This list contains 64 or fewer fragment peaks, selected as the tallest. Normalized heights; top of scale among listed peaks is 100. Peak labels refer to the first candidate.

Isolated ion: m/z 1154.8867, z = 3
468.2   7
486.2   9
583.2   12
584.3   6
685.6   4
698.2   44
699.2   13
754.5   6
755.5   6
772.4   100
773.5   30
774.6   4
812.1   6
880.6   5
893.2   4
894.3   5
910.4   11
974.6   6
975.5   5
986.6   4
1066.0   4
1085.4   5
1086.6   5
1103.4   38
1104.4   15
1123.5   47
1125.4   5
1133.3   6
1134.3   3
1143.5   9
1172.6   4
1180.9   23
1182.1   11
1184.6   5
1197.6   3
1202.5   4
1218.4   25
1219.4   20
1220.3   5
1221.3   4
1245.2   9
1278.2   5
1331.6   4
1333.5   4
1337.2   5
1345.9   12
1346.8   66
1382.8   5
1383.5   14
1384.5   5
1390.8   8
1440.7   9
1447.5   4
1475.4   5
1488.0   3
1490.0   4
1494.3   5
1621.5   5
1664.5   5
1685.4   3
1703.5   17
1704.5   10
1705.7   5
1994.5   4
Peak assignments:
- 772.4: y7
- 1103.4: y10
- 1218.4: y11
- 1333.5: y12
- 1703.5: y15
- 1383.5: y24^2+
- 1440.7: y25^2+
- 468.2: b4
- 583.2: b5
- 698.2: b6
- 910.4: b8
- 1197.6: b10
- 1447.5: b12
- 880.6: b15^2+
- 1066.0: b18^2+
- 1123.5: b19^2+
- 1180.9: b20^2+
- 1245.2: b21^2+
- 1345.9: b23^2+
- 1085.4: y10-H2O
- 1475.4: y13-H2O
- 584.3: b5 isotope
- 699.2: b6 isotope
- 773.5: y7 isotope
- 1104.4: y10 isotope
- 1219.4: y11 isotope
- 1704.5: y15 isotope
Interpretation: [-17.0265]-QLSRDDIVWTYSGVRPLC[+57.0215]DDESDSPQAITR
ID confidence: probable, 90%
Intensity explained: 66% | Bonds covered: 12 of 29 | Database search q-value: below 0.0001 | Protein match: Aerobic glycerol-3-phosphate dehydrogenase (glpD, P13035) | Observed mass: 3461.638 Da | Residues whose order the peaks leave open: Q1-R4, I7-V8, W9-T10, Y11-S12, G13-R15, P16-C18, S22-D23, S24-R30

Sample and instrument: This sample is of Escherichia coli origin. Recorded for this sample: material: cells. Peptides were generated by digestion with trypsin. The fragmentation method was CID, and the measurements were made on LTQ Orbitrap Elite. Fragment masses are of low resolution, good to about 0.5 m/z.